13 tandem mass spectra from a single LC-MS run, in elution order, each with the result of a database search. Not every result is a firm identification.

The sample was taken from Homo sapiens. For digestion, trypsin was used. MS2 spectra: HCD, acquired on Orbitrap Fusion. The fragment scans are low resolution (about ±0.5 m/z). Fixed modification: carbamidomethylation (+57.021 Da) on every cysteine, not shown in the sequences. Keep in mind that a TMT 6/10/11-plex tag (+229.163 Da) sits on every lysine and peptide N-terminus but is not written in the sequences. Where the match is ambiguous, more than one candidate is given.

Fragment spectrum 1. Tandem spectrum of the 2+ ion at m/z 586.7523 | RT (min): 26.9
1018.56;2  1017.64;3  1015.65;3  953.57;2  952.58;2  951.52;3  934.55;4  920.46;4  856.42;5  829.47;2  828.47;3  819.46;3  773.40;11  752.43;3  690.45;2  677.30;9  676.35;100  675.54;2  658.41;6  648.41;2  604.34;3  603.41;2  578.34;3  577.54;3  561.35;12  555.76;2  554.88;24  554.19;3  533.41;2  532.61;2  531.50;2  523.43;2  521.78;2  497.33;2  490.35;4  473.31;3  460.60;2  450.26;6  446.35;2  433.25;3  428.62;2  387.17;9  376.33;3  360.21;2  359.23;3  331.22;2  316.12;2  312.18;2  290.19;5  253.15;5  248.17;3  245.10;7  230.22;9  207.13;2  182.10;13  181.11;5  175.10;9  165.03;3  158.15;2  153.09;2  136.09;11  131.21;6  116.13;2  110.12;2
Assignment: ESDDPM[+15.9949]AY
Estimated confidence: 0.99
Runners-up: none in contention
Marked peaks:
ion	m/z
y(1)	182.10
y(2)	253.15
b(1)	359.23
b(3)	561.35
b(4)	676.35
b(5)	773.40
b(6)	920.46
b(4)-H2O	658.41
immonium Y	136.09
b(4) 13C	677.30

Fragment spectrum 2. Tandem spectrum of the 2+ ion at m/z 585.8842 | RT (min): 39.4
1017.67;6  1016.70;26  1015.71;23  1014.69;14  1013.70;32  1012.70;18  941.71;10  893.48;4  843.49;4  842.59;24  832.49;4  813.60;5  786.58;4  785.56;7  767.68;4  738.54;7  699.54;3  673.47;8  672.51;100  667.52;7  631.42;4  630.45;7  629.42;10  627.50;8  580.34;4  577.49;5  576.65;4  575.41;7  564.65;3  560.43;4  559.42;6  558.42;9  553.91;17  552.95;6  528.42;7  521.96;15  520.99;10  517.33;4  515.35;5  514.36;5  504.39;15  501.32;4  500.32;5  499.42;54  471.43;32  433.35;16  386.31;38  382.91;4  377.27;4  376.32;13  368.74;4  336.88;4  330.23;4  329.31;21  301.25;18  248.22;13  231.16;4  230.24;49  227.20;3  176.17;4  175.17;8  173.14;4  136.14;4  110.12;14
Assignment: VGLPAAGK
Estimated confidence: 0.99
Runners-up: none in contention
Marked peaks:
ion	m/z
y(1)	376.32
y(2)	433.35
y(3)	504.39
y(4)	575.41
y(5)	672.51
y(5) 2+	336.88
y(6)	785.56
y(7)	842.59
b(1)	329.31
b(2)	386.31
b(3)	499.42
b(5)	667.52
b(6)	738.54
y(4)-NH3	558.42
a(1)	301.25
a(3)	471.43
y(1) 13C	377.27
b(3) 13C	500.32
y(5) 13C	673.47
y(6) 13C	786.58
y(7) 13C	843.49

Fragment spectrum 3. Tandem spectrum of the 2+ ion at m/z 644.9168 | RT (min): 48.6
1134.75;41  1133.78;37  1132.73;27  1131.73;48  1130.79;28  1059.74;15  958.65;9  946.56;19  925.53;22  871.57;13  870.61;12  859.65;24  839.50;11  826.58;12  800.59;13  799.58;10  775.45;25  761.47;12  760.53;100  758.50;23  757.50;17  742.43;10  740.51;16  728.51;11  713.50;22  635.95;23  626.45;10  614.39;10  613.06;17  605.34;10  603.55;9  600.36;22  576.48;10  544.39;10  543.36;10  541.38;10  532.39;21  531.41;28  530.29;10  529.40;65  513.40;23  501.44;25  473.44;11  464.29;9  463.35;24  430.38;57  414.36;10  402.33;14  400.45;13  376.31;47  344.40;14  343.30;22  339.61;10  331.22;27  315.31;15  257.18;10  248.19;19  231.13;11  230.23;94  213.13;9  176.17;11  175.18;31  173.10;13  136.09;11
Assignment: TVVPSISK
Estimated confidence: 0.99
Runners-up: none in contention
Marked peaks:
ion	m/z
y(1)	376.31
y(2)	463.35
y(3)	576.48
y(5)	760.53
y(6)	859.65
y(7)	958.65
b(1)	331.22
b(3)	529.40
b(4)	626.45
b(5)	713.50
b(6)	826.58
a(2)	402.33
a(3)	501.44
b(2) or y(6) 2+	430.38
precursor-H2O 2+	635.95
y(2) 13C	464.29
b(3) 13C	530.29
y(5) 13C	761.47

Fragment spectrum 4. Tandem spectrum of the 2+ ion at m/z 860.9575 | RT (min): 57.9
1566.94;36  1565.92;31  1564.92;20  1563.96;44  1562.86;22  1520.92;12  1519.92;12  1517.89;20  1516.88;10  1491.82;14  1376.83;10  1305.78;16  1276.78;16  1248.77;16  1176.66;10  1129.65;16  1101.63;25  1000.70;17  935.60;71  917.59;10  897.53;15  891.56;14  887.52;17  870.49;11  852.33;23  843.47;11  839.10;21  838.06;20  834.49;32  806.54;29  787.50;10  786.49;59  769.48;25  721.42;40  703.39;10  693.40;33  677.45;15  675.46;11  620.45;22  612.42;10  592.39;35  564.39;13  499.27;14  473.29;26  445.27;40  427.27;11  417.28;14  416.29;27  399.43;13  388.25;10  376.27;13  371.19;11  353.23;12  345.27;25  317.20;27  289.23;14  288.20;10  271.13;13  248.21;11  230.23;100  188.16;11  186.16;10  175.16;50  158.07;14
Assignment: no confident match

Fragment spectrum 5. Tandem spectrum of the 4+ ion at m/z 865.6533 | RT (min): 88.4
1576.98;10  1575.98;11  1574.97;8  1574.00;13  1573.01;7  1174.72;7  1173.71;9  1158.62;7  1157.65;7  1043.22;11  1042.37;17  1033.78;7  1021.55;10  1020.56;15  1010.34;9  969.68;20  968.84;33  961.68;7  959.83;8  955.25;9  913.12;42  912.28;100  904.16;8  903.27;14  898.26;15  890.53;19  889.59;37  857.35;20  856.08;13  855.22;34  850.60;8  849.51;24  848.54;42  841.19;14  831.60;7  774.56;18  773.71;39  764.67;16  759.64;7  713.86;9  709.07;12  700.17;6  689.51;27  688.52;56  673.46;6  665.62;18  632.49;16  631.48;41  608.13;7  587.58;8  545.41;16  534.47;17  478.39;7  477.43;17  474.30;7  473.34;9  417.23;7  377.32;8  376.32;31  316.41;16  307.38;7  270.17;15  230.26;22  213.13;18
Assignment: SLDQTDMHGDSEYNIM[+15.9949]FGPDICGPGTK
Estimated confidence: 0.99
Runners-up: none in contention
Marked peaks:
ion	m/z
y(1)	376.32
y(2)	477.43
y(3)	534.47
y(4)	631.48
y(4) 2+	316.41
y(5)	688.52
y(6)	848.54
y(7)	961.68
y(9)	1173.71
y(9) 2+	587.58
b(3)	545.41
b(4)	673.46
b(6)	889.59
b(7)	1020.56
b(8)	1157.65
b(9) 2+	608.13
b(10) 2+	665.62
b(11) 2+	709.07
b(12) 2+	773.71
b(13) 2+	855.22
b(14) 2+	912.28
b(15) 2+	968.84
b(16) 2+	1042.37
y(6)-NH3	831.60
y(1) 13C	377.32
y(2) 13C	478.39
y(4) 13C	632.49
y(5) 13C	689.51
y(6) 13C	849.51
b(6) 13C	890.53
b(7) 13C	1021.55
b(8) 13C	1158.62
y(9) 13C	1174.72

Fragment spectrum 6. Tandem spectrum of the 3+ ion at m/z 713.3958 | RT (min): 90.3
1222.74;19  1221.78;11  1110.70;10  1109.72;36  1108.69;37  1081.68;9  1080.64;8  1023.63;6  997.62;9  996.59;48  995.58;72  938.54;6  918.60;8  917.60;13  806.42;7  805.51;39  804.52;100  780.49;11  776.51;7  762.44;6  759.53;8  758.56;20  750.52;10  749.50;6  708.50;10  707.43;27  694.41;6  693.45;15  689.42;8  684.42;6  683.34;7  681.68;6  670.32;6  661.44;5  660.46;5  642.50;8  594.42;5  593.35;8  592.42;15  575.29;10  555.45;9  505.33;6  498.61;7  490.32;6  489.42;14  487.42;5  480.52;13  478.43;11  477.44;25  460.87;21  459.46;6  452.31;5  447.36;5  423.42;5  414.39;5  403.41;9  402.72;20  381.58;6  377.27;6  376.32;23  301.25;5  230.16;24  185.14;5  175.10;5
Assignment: TFNTSTGGLLLPS[+27.9949]DTK
Estimated confidence: 0.55
Runners-up: TFNTSTGGLLLPSDT[+27.9949]K, 0.35
The fragments leave the site open.
Marked peaks for the first candidate:
ion	m/z
y(1)	376.32
y(2)	477.44
y(4)	707.43
y(5)	804.52
y(5) 2+	402.72
y(6)	917.60
b(4)	693.45
b(5)	780.49
b(7)	938.54
b(8)	995.58
b(9)	1108.69
b(10)	1221.78
y(4)-H2O	689.42
b(5)-H2O	762.44
b(8)-H2O 2+	489.42
b(3)-NH3 or y(3)-NH3	575.29
y(3) or b(3)	592.42
y(1) 13C	377.27
b(4) 13C	694.41
y(4) 13C	708.50
y(5) 13C	805.51
y(6) 13C	918.60
b(8) 13C	996.59

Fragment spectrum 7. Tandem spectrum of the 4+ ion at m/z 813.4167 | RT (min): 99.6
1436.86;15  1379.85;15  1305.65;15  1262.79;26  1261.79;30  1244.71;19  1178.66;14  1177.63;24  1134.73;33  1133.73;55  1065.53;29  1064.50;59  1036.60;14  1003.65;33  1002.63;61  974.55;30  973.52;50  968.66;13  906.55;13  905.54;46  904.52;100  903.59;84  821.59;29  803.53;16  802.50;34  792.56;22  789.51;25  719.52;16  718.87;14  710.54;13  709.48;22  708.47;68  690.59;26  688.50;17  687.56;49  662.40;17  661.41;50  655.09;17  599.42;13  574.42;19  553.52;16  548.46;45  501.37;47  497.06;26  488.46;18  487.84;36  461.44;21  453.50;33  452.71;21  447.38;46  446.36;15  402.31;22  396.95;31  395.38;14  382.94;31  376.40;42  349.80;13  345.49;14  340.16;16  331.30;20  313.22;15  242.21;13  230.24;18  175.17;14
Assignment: HTGPGILSMANAGPNTN[+0.9840]GSQFFICTAK
Estimated confidence: 0.75
Runners-up: HTGPGILSMANAGPNTNGSQ[+0.9840]FFICTAK, 0.10; HTGPGILSMANAGPN[+0.9840]TNGSQFFICTAK, 0.10
The fragments leave the site open.
Marked peaks for the first candidate:
ion	m/z
y(1)	376.40
y(2)	447.38
y(3)	548.46
y(4)	708.47
y(5)	821.59
y(6)	968.66
y(12) 2+	802.50
y(18) 2+	1064.50
b(6)	792.56
b(6) 2+	396.95
b(7) 2+	453.50
b(8) 2+	497.06
b(11) 2+	655.09
b(12)	1379.85
b(12) 2+	690.59
b(13)	1436.86
b(13) 2+	718.87
b(5)-H2O	661.41
b(5)-H2O 13C	662.40
y(4) 13C	709.48

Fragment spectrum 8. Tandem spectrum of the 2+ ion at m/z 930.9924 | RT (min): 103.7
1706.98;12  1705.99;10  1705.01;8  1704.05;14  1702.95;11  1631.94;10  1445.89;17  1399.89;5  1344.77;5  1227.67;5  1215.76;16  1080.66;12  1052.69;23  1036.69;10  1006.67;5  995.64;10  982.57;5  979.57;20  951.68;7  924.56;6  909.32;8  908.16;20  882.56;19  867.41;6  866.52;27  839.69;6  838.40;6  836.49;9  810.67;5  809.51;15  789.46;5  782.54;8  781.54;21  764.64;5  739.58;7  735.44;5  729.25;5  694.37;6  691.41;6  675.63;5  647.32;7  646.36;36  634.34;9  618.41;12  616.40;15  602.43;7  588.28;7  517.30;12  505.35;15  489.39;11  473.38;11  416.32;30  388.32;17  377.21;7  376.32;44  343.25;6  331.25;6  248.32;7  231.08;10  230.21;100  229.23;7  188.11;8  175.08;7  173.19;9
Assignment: WTEYGLTFT[+27.9949]EK
Estimated confidence: 0.90
Runners-up: none in contention
Marked peaks:
ion	m/z
y(1)	376.32
y(2)	505.35
y(3)	634.34
y(4)	781.54
y(5)	882.56
y(6)	995.64
y(7)	1052.69
y(8)	1215.76
y(9)	1344.77
y(10)	1445.89
b(1)	416.32
b(2)	517.30
b(3)	646.36
b(4)	809.51
b(5)	866.52
b(6)	979.57
b(7)	1080.66
b(8)	1227.67
y(3)-H2O	616.40
a(1)	388.32
a(2)	489.39
a(3)	618.41
a(6)	951.68
y(1) 13C	377.21
b(3) 13C	647.32
y(4) 13C	782.54
b(4) 13C	810.67
b(5) 13C	867.41

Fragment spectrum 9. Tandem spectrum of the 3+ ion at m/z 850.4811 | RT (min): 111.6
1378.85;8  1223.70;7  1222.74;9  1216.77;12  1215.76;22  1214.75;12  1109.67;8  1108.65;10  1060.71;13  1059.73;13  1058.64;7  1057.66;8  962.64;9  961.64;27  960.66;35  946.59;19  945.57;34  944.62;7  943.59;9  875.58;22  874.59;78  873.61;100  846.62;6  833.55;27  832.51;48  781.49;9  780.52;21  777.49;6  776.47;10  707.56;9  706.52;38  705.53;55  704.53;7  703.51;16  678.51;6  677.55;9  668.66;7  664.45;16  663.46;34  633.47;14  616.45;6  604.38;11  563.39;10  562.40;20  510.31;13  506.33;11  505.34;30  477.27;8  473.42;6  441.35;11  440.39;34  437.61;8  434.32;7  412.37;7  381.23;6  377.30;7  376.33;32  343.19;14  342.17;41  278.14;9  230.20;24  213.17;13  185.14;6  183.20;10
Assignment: PLPPAPAPDEYLVSPITGEK
Estimated confidence: 0.98
Runners-up: none in contention
Marked peaks:
ion	m/z
y(1)	376.33
y(2)	505.34
y(3)	562.40
y(4)	663.46
y(5)	776.47
y(7)	960.66
y(8)	1059.73
y(10) 2+	668.66
b(2)	440.39
b(5)	705.53
b(10)	1214.75
y(7)-NH3	943.59
b(4)-H2O	616.45
a(2)	412.37
a(5)	677.55
a(9)	1057.66
y(6) 2+ or b(7) 2+	437.61
y(6) or b(7)	873.61
y(1) 13C	377.30
b(2) 13C	441.35
y(2) 13C	506.33
y(3) 13C	563.39
y(4) 13C	664.45
y(5) 13C	777.49
y(7) 13C	961.64

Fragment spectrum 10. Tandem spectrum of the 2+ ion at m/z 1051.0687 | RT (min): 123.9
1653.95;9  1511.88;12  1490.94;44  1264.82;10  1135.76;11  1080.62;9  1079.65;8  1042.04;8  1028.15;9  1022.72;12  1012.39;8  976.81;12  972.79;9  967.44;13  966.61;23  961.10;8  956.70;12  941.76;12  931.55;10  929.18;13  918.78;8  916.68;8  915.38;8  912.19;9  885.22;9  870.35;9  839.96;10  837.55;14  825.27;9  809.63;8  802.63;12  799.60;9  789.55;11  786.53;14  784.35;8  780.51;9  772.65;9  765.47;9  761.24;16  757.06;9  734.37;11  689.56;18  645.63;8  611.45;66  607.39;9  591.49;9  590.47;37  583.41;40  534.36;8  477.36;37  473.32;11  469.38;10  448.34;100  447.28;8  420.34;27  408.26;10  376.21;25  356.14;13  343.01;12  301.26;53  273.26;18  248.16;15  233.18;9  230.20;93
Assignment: AFYPEEISS[+27.9949]MVLTK
Estimated confidence: 0.55
Runners-up: AFYPEEIS[+27.9949]SMVLTK, 0.30
The fragments leave the site open.
Marked peaks for the first candidate:
ion	m/z
y(2)	477.36
y(3)	590.47
y(4)	689.56
y(7)	1022.72
y(8)	1135.76
y(9)	1264.82
y(11)	1490.94
y(12)	1653.95
b(1)	301.26
b(2)	448.34
b(3)	611.45
b(5)	837.55
b(6)	966.61
b(7)	1079.65
b(11)	1511.88
y(5)-H2O	802.63
a(1)	273.26
a(2)	420.34
a(3)	583.41
precursor-H2O 2+	1042.04
y(3) 13C	591.49
b(6) 13C	967.44

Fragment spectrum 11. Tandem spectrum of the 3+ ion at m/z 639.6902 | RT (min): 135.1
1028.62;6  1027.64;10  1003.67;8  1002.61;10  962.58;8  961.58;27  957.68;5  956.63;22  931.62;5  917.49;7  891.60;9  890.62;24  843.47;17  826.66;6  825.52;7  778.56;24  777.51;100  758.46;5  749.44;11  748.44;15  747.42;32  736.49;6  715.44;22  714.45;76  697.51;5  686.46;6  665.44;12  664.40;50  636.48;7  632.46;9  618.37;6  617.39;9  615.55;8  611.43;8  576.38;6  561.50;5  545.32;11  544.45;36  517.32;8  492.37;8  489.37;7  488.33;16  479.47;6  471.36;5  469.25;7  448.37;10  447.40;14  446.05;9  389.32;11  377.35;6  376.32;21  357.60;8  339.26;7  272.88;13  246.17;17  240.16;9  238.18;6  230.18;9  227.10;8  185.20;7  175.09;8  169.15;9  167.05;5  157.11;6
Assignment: ATS[+27.9949]FLLALEPELEAR
Estimated confidence: 0.60
Runners-up: AT[+27.9949]SFLLALEPELEAR, 0.25
The fragments leave the site open.
Marked peaks for the first candidate:
ion	m/z
y(1)	175.09
y(2)	246.17
y(4)	488.33
y(5)	617.39
y(6)	714.45
y(7)	843.47
y(8)	956.63
y(9)	1027.64
y(13) 2+	758.46
b(3)	517.32
b(4)	664.40
b(5)	777.51
b(5) 2+	389.32
b(6)	890.62
b(6) 2+	446.05
b(7)	961.58
y(4)-NH3	471.36
b(4) 13C	665.44
b(5) 13C	778.56
b(6) 13C	891.60
y(8) 13C	957.68
b(7) 13C	962.58
y(9) 13C	1028.62

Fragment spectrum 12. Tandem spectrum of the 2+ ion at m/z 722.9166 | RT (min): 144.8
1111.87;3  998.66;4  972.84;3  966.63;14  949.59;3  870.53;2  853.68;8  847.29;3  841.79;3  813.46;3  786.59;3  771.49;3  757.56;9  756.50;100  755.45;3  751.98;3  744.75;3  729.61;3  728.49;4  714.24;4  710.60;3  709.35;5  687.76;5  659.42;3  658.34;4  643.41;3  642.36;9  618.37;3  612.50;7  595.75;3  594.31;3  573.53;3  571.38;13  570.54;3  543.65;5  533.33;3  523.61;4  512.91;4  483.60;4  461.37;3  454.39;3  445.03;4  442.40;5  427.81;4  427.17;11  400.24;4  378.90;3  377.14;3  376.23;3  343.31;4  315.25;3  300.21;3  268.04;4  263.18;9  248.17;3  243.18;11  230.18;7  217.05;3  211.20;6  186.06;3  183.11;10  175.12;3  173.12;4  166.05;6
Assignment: IVEANPLLEAF
Estimated confidence: 0.99
Runners-up: none in contention
Marked peaks:
ion	m/z
y(1)	166.05
b(1)	343.31
b(2)	442.40
b(3)	571.38
b(4)	642.36
b(5)	756.50
b(6)	853.68
b(7)	966.63
y(4)-H2O	461.37
b(7)-NH3	949.59
a(1)	315.25
a(5)	728.49
b(4) 13C	643.41
b(5) 13C	757.56

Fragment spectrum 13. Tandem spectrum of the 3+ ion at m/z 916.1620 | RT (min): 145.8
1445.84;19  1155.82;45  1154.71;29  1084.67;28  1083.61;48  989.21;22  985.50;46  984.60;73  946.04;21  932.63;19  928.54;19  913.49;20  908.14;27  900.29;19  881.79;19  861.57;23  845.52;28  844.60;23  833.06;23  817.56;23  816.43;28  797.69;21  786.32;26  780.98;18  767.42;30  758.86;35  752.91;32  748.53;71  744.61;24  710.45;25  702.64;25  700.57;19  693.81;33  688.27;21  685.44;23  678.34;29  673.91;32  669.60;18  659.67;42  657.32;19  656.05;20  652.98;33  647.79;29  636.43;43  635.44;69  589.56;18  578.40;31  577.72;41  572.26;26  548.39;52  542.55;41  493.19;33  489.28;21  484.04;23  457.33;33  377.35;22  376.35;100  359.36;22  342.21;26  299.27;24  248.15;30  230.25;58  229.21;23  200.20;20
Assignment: S[+27.9949]INPDEAVAYGAAVQAAILSGDK
Estimated confidence: 0.85
Runners-up: none in contention
Marked peaks:
ion	m/z
y(1)	376.35
y(3)	548.39
y(4)	635.44
y(5)	748.53
y(6)	861.57
y(7)	932.63
b(3)	572.26
b(4)	669.60
b(6)	913.49
b(7)	984.60
b(8)	1083.61
b(8) 2+	542.55
b(9)	1154.71
b(11) 2+	688.27
b(12)	1445.84
b(13) 2+	758.86
b(16) 2+	908.14
y(1)-NH3	359.36
y(6)-NH3	844.60
b(5)-NH3	767.42
y(1) 13C	377.35
b(7) 13C	985.50
b(8) 13C	1084.67